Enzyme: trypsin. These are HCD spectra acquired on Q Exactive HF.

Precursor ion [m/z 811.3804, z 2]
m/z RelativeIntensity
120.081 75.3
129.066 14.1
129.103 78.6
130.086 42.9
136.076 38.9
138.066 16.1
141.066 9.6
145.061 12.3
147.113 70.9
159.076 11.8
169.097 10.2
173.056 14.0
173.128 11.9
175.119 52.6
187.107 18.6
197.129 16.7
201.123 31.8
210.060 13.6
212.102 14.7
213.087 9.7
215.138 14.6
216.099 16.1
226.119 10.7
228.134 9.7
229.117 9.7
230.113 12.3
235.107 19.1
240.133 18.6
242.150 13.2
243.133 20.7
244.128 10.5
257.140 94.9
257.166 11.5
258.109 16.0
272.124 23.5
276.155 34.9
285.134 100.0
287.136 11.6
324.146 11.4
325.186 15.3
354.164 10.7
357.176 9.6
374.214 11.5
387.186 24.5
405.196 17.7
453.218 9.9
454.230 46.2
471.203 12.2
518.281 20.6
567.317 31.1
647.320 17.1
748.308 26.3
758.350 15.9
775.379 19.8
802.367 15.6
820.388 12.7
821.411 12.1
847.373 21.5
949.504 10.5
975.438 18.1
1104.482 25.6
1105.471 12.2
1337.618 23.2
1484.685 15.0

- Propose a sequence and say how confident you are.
  HFGENYVQELEEK
Assignment confidence: 99%

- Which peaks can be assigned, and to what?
  147.113 y1, 276.155 y2, 405.196 y3, 518.281 y4, 647.320 y5, 775.379 y6, 1337.618 y11, 1484.685 y12, 285.134 b2, 471.203 b4, 748.308 b6, 847.373 b7, 975.438 b8, 1104.482 b9, 129.103 y1-H2O, 130.086 y1-NH3, 387.186 y3-H2O, 758.350 y6-NH3, 324.146 b3-H2O, 257.140 a2, 802.367 p-H2O(2+), 215.138 int(EL-CO), 228.134 int(VQ), 230.113 int(QE-CO), 243.133 int(EL), 258.109 int(QE), 357.176 int(VQE), 120.081 imm(F), 136.076 imm(Y)

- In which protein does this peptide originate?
  Pyridoxal phosphate homeostasis protein (F09E5.8, P52057, Caenorhabditis elegans), residues 54 to 66.